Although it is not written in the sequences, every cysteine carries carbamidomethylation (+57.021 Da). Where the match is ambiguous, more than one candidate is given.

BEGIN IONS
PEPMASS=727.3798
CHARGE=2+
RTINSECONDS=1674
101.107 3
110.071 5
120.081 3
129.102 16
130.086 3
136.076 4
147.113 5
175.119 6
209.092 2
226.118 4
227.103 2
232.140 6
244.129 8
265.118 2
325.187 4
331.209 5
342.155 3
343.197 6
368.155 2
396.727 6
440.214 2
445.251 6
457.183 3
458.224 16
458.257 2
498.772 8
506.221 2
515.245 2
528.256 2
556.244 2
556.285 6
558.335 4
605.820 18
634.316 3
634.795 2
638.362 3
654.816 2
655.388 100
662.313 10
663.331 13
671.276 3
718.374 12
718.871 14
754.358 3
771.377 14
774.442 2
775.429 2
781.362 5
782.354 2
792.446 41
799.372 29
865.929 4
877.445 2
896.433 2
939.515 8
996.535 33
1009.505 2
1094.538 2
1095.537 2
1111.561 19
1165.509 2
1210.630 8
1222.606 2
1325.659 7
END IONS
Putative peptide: KDVDGFHPINVGR
Match probability: 0.99
Elemental formula: C64H100N20O19
Calculated mass: 1452.7474 Da
Precursor error: -1.6 ppm
Backbone bonds with an ion: 12 of 12
Protein: Bifunctional protein FolD (folD, A0A0S3UI34)
Neutral mass: 1452.745 Da
Peak identities: {"y1": 175.119, "y2": 232.140, "y3": 331.209, "y4": 445.251, "y5": 558.335, "y6": 655.388, "y7": 792.446, "y7^2": 396.727, "y8": 939.515, "y9": 996.535, "y9^2": 498.772, "y10": 1111.561, "y10^2": 556.285, "y11": 1210.630, "y11^2": 605.820, "y12": 1325.659, "y12^2": 663.331, "b2": 244.129, "b3": 343.197, "b4": 458.224, "b5": 515.245, "b6": 662.313, "b7": 799.372, "b8": 896.433, "b9": 1009.505, "y6-NH3": 638.362, "y10-NH3": 1094.538, "y12-NH3^2": 654.816, "b2-H2O": 226.118, "b2-NH3": 227.103, "b3-H2O": 325.187, "b4-H2O": 440.214, "b7-H2O": 781.362, "a1": 101.107, "a6": 634.316, "a7": 771.377, "prec-H2O^2": 718.374, "prec-NH3^2": 718.871, "int(GFH)": 342.155, "int(DGFH)": 457.183, "immonium H": 110.071, "immonium F": 120.081, "y10-NH3+i": 1095.537}

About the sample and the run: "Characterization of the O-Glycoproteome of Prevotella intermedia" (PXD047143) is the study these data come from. The material is from Prevotella intermedia ATCC 25611 = DSM 20706. Experimental condition: strain: ATCC 25611. The proteins were cleaved with trypsin. The mass spectrometer used for acquisition was Orbitrap Fusion Lumos.